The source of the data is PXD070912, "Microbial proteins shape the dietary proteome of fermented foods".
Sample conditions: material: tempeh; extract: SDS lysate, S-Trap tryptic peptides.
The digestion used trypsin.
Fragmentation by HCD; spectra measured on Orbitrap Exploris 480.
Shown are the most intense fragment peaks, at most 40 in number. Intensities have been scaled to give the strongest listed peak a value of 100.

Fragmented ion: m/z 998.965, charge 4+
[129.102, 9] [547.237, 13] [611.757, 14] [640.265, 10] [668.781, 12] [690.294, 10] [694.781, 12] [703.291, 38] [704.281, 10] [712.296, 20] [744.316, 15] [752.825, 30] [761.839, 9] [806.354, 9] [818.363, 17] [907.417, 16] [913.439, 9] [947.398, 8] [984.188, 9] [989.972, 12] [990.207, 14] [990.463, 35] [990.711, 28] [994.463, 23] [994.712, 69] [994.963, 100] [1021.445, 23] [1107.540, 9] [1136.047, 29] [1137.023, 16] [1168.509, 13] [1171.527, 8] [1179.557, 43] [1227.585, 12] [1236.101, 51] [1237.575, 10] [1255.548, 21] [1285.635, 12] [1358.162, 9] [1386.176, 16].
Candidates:
#1 QGQHQQQEEEGGSVLSGFSKHFLAQSFNTNEDTAEK (confidence 90%)
PTMs: none; Formula: C169H254N50O63; Monoisotopic mass: 3991.8209 Da; Bonds covered: 15 of 35; Residues the ladder does not order: Q1-E9, F18-S19, K20-Q25, N30-K36
Peak assignments: 129.102: y1-H2O, 547.237: b9++, 611.757: b10++, 640.265: b11++, 668.781: b12++, 690.294: b6-NH3, 703.291: b13-H2O++, 712.296: b13++, 752.825: b14-H2O++, 761.839: b14++, 806.354: y7, 818.363: b15++, 907.417: y8, 913.439: b25+++, 947.398: b8-NH3, 990.463: y17++, 994.463: precursor-H2O++++, 994.712: precursor-NH3++++, 994.963: precursor-NH3++++ isotope, 1021.445: y9, 1107.540: y19++, 1136.047: y20++, 1168.509: y10, 1179.557: y21++, 1227.585: y22-NH3++, 1236.101: y22++, 1255.548: y11, 1285.635: y23++, 1386.176: y26++